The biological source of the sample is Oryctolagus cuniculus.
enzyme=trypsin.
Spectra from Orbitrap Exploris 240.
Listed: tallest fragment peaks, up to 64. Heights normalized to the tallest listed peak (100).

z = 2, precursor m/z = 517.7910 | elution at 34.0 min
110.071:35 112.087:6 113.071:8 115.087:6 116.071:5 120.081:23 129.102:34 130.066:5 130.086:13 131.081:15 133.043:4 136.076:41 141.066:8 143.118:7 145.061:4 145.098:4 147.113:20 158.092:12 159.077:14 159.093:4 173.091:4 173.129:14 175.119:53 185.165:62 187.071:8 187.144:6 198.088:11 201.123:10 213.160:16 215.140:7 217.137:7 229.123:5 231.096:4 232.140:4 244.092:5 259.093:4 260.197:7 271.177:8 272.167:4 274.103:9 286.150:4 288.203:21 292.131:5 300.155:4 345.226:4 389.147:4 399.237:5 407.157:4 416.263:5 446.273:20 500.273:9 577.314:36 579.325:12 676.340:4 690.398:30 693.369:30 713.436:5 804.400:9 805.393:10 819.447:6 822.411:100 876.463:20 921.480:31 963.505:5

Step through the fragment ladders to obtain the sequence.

The precursor at m/z 517.7910 with charge 2+ has a neutral mass of 1033.567 Da.

y series, reading in from the C-terminus, initial value water plus a proton (19.018):
y1 175.119: +156.101 = R
y2 288.203: +113.084 = L/I
y3 416.263: +128.060 = Q
y4 579.325: +163.062 = Y
y5 693.369: +114.044 = N
y6 822.411: +129.042 = E
y7 921.480: +99.069 = V
Subtract the last y ion from the whole peptide (MH+): 113.09 = L/I

Matched peptide: IVENYQIR. Calculated mass: 1033.556 Da. Caveat: nothing in these steps tells L from I.

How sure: good, 90%
Annotated peaks: 112.09 = immonium R-NH3 | 136.08 = immonium Y | 158.09 = y1-NH3 | 175.12 = y1 | 185.17 = a2 | 213.16 = b2 | 244.09 = EN internal | 271.18 = y2-NH3 | 288.20 = y2 | 292.13 = YQ internal | 389.15 = ENY-H2O internal | 399.24 = y3-NH3 | 407.16 = ENY internal | 416.26 = y3 | 579.33 = y4 | 676.34 = y5-NH3 | 693.37 = y5 | 804.40 = y6-H2O | 822.41 = y6 | 921.48 = y7
Probable co-eluting peptide: ASGELMTVAR, charge 2, m/z 517.77; its peaks: 159.08 = b2 | 345.23 = y3 | 446.27 = y4 | 577.31 = y5 | 690.40 = y6 | 876.46 = y8